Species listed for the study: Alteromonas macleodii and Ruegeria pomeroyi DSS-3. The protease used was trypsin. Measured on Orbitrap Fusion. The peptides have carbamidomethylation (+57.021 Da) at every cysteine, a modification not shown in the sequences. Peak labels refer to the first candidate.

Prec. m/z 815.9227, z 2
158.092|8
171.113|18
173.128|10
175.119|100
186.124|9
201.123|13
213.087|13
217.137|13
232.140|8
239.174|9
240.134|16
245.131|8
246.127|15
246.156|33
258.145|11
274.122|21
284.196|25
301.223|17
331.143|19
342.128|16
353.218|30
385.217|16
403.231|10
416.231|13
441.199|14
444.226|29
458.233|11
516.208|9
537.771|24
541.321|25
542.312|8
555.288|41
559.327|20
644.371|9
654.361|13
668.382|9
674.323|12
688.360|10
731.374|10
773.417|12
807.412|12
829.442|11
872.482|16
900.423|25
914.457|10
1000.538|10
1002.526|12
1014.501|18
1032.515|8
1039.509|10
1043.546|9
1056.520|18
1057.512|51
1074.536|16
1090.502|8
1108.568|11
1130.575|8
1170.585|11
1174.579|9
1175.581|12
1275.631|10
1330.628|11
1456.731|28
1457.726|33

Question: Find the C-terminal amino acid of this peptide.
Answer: R, that is, arginine.

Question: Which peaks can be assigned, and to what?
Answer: 158.092 -> y1-NH3; 171.113 -> b2; 175.119 -> y1; 246.127 -> int(IC-CO); 274.122 -> int(IC); 284.196 -> b3; 385.217 -> y3-H2O; 403.231 -> y3; 416.231 -> a4; 444.226 -> b4; 516.208 -> int(PMTAD); 537.771 -> y9^2; 541.321 -> y4-H2O; 542.312 -> y4-NH3; 559.327 -> y4; 654.361 -> b6; 674.323 -> y11^2; 807.412 -> prec-NH3^2; 1056.520 -> y9-H2O; 1057.512 -> y9-NH3; 1074.536 -> y9; 1170.585 -> y10-NH3; 1330.628 -> y11-NH3; 1456.731 -> b13; 1457.726 -> b13+i

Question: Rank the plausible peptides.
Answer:
1) GLICLPMTADRIDR | very strong, 99%
Probably co-isolated: ADYDQTHTPMFHQVEGLALDR (3+, m/z 815.38): 644.371 -> y6; 773.417 -> y7; 872.482 -> y8; 1000.538 -> y9